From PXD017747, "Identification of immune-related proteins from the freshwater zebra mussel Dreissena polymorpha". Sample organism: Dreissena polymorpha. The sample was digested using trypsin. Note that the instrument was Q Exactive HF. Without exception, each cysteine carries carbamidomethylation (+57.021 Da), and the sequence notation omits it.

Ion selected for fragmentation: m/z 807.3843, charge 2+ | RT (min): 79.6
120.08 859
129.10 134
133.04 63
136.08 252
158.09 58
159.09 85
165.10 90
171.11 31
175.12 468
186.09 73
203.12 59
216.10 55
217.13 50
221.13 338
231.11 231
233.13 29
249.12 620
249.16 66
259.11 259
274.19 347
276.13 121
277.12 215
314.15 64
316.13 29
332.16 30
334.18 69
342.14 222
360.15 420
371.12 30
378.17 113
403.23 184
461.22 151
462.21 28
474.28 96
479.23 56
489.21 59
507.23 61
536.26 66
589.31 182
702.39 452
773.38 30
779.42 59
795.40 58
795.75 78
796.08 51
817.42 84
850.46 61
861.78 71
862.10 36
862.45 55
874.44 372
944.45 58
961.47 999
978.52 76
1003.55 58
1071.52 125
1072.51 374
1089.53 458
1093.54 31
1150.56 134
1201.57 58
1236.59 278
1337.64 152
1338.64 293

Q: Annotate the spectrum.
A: y1 +R at 175.12, y2 +V at 274.19, y3 +E at 403.23, y4 +W at 589.31, y5 +L at 702.39, y6 +D at 817.42, y7 +G at 874.44, y8 +S at 961.47, y9 +Q at 1089.53, y10 +F at 1236.59, y11 +T at 1337.64, b2 +EF at 277.12, b3 +T at 378.17, y1-NH3 at 158.09, y8-NH3 at 944.45, y9-H2O at 1071.52, y9-NH3 at 1072.51, y9-H2O++ at 536.26, b2-H2O at 259.11, b3-H2O at 360.15, b4-H2O at 507.23, a2 at 249.12, int(QS) at 216.10, int(FQ) at 276.13, int(WE) at 316.13, imm F at 120.08, imm W at 159.09

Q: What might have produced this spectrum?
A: EFTFQSGDLWEVR
P(correct): 99%